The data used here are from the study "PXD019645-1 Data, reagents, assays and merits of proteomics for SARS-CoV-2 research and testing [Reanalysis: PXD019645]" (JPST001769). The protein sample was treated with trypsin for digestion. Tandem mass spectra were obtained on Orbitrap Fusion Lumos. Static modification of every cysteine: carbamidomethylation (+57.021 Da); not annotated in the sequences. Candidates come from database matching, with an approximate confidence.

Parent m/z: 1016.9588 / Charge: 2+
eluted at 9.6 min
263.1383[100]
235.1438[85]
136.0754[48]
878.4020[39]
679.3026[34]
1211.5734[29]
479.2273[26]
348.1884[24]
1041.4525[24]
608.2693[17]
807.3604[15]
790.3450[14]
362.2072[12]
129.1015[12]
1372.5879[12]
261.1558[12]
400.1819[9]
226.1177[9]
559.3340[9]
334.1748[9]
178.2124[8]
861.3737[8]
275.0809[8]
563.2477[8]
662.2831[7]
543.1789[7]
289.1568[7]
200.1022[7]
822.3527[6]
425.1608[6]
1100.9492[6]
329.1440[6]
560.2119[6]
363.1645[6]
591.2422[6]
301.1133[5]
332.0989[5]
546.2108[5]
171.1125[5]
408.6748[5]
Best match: VYVADNCGLYAQAEMSNK
Confidence: very strong
Molecular formula: C86H133N23O30S2 | Mass error: +0.0 ppm | Bond coverage: 11 of 17 | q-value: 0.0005 | Order not fixed by the main ion series: V1-Y2, A4-C7, G8-L9, N17-K18
Ions assigned:
263.1383[100] b2
235.1438[85] a2
136.0754[48] imm Y
878.4020[39] y8
679.3026[34] y6
1211.5734[29] y11
479.2273[26] y4
348.1884[24] y3
1041.4525[24] y9
608.2693[17] y5
807.3604[15] y7
790.3450[14] y7-17
362.2072[12] b3
129.1015[12] y1-18
1372.5879[12] ?
261.1558[12] y2
400.1819[9] internal VADN
226.1177[9] ?
559.3340[9] ?
334.1748[9] internal YVA
178.2124[8] ?
861.3737[8] y8-17
275.0809[8] internal NC
563.2477[8] ?
662.2831[7] y6-17
543.1789[7] ?
289.1568[7] ?
200.1022[7] internal AQ
822.3527[6] b7
425.1608[6] ?
1100.9492[6] ?
329.1440[6] internal QAE
560.2119[6] ?
363.1645[6] internal YAQ
591.2422[6] y5-17
301.1133[5] internal ADN
332.0989[5] internal NCG
546.2108[5] ?
171.1125[5] internal VA
408.6748[5] ?